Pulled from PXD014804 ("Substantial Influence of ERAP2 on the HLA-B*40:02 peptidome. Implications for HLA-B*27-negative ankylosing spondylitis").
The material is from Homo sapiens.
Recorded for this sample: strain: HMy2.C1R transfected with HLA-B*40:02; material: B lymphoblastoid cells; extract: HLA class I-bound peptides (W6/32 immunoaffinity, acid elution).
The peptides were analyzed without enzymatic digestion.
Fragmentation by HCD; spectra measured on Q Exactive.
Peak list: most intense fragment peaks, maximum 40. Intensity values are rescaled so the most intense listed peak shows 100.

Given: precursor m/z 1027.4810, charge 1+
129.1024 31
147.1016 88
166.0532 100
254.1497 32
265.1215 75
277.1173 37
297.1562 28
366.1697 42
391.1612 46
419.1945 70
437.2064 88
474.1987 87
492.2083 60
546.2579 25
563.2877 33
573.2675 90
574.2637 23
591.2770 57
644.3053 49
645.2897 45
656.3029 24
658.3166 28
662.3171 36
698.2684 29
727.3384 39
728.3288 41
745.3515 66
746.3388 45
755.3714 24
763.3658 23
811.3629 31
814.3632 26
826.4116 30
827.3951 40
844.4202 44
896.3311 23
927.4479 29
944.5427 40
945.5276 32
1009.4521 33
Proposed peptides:
- FENTVATVM(+15.99): 99%
Modifications: oxidation on M9
Formula: C44H70N10O16S
Monoisotopic mass: 1026.4692 Da
Share of listed intensity explained: 59%
Source protein: Alanine--tRNA ligase, cytoplasmic (AARS1, P49588)
Protein positions: 499-507
Observed mass: 1026.474 Da
Order not shown by the fragments: F1-E2
Matched peaks: 166.0532 = y1, 265.1215 = y2, 277.1173 = b2, 366.1697 = y3, 391.1612 = b3, 419.1945 = y4-H2O, 437.2064 = y4, 474.1987 = b4-H2O, 492.2083 = b4, 573.2675 = b5-H2O, 591.2770 = b5, 644.3053 = b6-H2O, 645.2897 = b6-NH3, 662.3171 = b6, 745.3515 = b7-H2O, 746.3388 = b7-NH3, 763.3658 = b7, 844.4202 = b8-H2O